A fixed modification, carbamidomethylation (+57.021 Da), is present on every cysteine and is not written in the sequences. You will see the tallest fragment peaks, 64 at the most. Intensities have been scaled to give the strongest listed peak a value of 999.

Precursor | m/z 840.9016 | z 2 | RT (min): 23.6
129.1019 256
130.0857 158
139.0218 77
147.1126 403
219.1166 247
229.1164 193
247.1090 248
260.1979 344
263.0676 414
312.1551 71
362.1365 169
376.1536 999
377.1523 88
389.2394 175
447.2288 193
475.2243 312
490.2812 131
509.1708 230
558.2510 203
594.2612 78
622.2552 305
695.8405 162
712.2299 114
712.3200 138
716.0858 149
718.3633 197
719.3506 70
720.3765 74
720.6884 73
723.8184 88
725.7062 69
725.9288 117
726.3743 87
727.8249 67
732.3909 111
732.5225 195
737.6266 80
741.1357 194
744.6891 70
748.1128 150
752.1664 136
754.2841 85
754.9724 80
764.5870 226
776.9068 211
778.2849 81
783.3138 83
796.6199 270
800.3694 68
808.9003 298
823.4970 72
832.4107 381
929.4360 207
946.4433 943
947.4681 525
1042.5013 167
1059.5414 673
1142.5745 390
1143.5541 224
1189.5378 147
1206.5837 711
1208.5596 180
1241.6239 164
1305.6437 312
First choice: IDM[+15.9949]VM[+15.9949]INNNNTELK
Estimated probability: 0.99
Molecular formula: C68H117N19O26S2
Calculated monoisotopic mass: 1679.7859 Da
Cleavages seen: 11 of 13
Measured neutral mass: 1679.789 Da
Residues the ladder does not order: I1-D2
Matched peaks:
ion	m/z
y1-H2O	129.1019
y1-NH3	130.0857
y1	147.1126
int. M[+15.9949]V-CO	219.1166
b2	229.1164
int. M[+15.9949]V	247.1090
y2	260.1979
int. DM[+15.9949]	263.0676
b3-CH4SO	312.1551
int. DM[+15.9949]V	362.1365
b3	376.1536
y3	389.2394
a4	447.2288
b4	475.2243
y4	490.2812
int. DM[+15.9949]VM[+15.9949]	509.1708
a5	594.2612
b5	622.2552
y6	718.3633
p-CH4SO²⁺	808.9003
y7	832.4107
y8-NH3	929.4360
y8	946.4433
y9-NH3	1042.5013
y9	1059.5414
y10-CH4SO	1142.5745
y10-NH3	1189.5378
y10	1206.5837
y11	1305.6437

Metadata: organism=Bacillus subtilis. The sample: strain: NCIB3610. Enzymatic digestion was performed using trypsin. The experiment used Q Exactive as its mass spectrometer.